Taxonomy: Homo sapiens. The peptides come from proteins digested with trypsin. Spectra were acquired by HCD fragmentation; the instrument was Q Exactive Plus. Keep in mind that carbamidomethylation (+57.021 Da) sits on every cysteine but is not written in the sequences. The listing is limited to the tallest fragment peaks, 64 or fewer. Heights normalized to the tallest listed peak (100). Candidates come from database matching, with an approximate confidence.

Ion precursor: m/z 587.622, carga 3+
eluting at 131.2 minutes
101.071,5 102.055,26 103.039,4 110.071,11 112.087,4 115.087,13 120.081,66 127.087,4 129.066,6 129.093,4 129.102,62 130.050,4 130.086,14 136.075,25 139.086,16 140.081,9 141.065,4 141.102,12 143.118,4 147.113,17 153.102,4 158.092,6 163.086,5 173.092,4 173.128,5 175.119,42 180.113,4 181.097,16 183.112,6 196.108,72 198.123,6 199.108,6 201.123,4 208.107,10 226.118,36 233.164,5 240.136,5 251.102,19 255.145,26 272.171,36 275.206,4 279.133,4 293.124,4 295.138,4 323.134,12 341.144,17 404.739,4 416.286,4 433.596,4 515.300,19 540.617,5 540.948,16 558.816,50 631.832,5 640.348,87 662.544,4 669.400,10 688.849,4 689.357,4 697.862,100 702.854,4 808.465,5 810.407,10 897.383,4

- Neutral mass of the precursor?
  With 1.00728 as the proton mass, (m/z − 1.00728) × 3 = 1759.844 Da.

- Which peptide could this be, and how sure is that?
    AS[+79.9663]KDYSGFRGNIIPR (0.99)

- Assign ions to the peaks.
  697.862 y12^2
640.348 y11^2
120.081 immonium F
558.816 y10^2
175.119 y1
272.171 y2
255.145 y2-17
136.075 immonium Y
251.102 internal-YS
515.300 y9^2
669.400 y6
158.092 y1-17
631.832 y11-17^2
112.087 immonium R-17
141.065 b2-98
404.739 y7-17^2

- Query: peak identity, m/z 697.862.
  What appears at m/z 697.862 is y12^2, namely the last 12 residues (DYSGFRGNIIPR), charge 2+.

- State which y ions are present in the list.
  y1, y2, y6, y9, y10, y11 and y12.